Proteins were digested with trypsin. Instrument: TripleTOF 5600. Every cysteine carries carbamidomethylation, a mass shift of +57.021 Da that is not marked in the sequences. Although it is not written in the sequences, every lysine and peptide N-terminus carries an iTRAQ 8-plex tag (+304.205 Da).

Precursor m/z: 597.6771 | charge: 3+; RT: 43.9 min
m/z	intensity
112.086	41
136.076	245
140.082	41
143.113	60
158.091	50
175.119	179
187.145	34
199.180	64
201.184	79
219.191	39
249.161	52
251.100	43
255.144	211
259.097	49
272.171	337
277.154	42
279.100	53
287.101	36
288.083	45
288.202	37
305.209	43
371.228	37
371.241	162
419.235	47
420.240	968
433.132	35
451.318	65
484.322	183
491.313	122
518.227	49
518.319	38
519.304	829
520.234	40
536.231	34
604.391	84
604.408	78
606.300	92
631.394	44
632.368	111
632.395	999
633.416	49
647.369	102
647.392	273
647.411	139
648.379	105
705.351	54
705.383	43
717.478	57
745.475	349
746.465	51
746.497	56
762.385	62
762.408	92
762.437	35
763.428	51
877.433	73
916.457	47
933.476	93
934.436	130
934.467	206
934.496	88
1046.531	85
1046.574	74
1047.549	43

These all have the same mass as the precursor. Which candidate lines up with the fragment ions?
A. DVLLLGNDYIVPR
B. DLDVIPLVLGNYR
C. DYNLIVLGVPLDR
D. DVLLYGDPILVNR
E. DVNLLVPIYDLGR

Candidate A. b and y ions matched to peaks: 12 for A, 2 for B, 3 for C, 6 for D and 3 for E.

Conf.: 99%
Matched peaks: 112.09 (R-NH3 immonium), 136.08 (Y immonium), 158.09 (y1-NH3), 175.12 (y1), 249.16 (YI-CO internal), 255.14 (y2-NH3), 272.17 (y2), 277.15 (YI internal), 371.24 (y3), 420.24 (b1), 484.32 (y4), 491.31 (a2), 519.30 (b2), 604.39 (a3), 632.40 (b3), 647.39 (y5), 717.48 (a4), 745.48 (b4), 762.41 (y6), 916.46 (y8-NH3), 933.48 (y8), 1046.57 (y9)